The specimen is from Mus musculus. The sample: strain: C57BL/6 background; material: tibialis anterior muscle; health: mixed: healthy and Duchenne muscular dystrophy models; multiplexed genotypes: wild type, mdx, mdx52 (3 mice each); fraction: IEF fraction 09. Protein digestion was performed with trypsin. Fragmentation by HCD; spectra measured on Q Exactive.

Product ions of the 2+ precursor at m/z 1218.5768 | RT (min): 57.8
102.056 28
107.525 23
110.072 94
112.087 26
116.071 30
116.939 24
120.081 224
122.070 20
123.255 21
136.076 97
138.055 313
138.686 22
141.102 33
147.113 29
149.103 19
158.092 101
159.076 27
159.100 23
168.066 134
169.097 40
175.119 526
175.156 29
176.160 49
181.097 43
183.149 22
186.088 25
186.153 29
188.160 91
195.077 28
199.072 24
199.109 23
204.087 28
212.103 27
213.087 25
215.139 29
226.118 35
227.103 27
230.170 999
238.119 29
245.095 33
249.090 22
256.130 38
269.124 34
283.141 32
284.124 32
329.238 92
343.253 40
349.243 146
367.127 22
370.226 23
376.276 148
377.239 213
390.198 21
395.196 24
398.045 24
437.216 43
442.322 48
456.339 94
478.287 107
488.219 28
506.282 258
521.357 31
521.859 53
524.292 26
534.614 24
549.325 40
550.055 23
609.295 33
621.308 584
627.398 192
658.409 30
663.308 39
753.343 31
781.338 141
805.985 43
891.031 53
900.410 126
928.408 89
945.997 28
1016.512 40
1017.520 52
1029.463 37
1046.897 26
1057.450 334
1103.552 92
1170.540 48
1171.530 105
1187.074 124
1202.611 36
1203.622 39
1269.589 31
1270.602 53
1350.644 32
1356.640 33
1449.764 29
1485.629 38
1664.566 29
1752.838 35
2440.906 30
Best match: [+229.1629]-FEDC[+57.0215]FEIVSPM[+15.9949]INATFDR - confident, 99%
Formula: C105[13C]4H163N24[15N]O34S2; Precursor error: +2.1 ppm; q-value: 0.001; Organism: Mus musculus; Order not shown by the fragments: V8-S9, P10-N13, A14-T15, F16-D17
Fragment matches: immonium E 102.056 | immonium R-NH3 112.087 | immonium F 120.081 | y1-NH3 158.092 | y1 175.119 | whole tag 230.170 | a1 349.243 | b1 377.239 | y3 437.216 | a2 478.287 | b2 506.282 | y5 609.295 | b3 621.308 | a4 753.343 | b4 781.338 | a5 900.410 | b5 928.408 | y9-CH4SO 1016.512 | b6 1057.450 | y10-CH4SO 1103.552 | b7 1170.540 | y11-CH4SO 1202.611 | y11-CH4SO+i 1203.622 | b9 1356.640